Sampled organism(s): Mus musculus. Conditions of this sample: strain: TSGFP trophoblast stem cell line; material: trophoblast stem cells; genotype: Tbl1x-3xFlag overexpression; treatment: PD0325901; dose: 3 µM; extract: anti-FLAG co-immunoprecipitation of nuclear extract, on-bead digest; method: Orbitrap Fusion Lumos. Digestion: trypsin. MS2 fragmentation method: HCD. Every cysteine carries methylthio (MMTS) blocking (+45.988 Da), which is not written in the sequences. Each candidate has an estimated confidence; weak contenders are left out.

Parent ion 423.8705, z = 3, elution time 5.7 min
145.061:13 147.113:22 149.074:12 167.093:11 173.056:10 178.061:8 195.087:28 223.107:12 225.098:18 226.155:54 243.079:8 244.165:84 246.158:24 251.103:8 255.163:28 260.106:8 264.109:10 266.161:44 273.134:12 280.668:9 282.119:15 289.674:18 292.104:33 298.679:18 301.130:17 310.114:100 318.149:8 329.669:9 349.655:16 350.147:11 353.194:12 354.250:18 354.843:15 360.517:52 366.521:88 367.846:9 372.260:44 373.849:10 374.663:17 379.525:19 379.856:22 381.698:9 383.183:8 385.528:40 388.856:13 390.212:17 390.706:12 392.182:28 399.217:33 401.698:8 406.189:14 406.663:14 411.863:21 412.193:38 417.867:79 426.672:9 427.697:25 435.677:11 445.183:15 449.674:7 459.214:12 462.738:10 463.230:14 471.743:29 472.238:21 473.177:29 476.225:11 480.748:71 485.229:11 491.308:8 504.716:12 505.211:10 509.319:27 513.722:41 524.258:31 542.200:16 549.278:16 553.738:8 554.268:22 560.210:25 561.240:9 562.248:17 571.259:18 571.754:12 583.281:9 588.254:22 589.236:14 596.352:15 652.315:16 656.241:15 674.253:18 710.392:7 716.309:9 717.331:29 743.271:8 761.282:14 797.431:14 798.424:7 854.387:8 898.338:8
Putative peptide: DGHYSNSHKPK
Estimated probability: 99%
Formula: C54H80N18O18
Bonds covered: 10 of 10
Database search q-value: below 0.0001
Protein match: Peptidyl-prolyl cis-trans isomerase-like 4 (Ppil4, Q9CXG3)
Taxon: Mus musculus
Observed mass: 1268.590 Da
Explained peaks:
  145.061 a2
  147.113 y1
  167.093 internal GH-CO
  173.056 b2
  195.087 internal GH
  223.107 internal YS-CO
  225.098 internal SH
  226.155 y2-H2O
  244.165 y2
  251.103 internal YS
  255.163 y4^2+
  266.161 internal HK
  273.134 internal HY-CO
  282.119 a3
  289.674 y5-H2O^2+
  292.104 b3-H2O
  298.679 y5^2+
  301.130 internal HY
  310.114 b3
  353.194 internal SHK
  354.250 y3-H2O
  366.521 y9^3+
  372.260 y3
  385.528 y10^3+
  390.212 y7-H2O^2+
  390.706 y7-NH3^2+
  399.217 y7^2+
  417.867 precursor-H2O^3+
  445.183 a4
  449.674 b8^2+
  471.743 y8-H2O^2+
  472.238 y8-NH3^2+
  473.177 b4
  480.748 y8^2+
  491.308 y4-H2O
  504.716 b9-H2O^2+
  505.211 b9-NH3^2+
  509.319 y4
  513.722 b9^2+
  542.200 b5-H2O
  549.278 y9^2+
  553.738 b10-NH3^2+
  560.210 b5
  562.248 b10^2+
  596.352 y5
  656.241 b6-H2O
  674.253 b6
  710.392 y6
  743.271 b7-H2O
  761.282 b7
  797.431 y7
  898.338 b8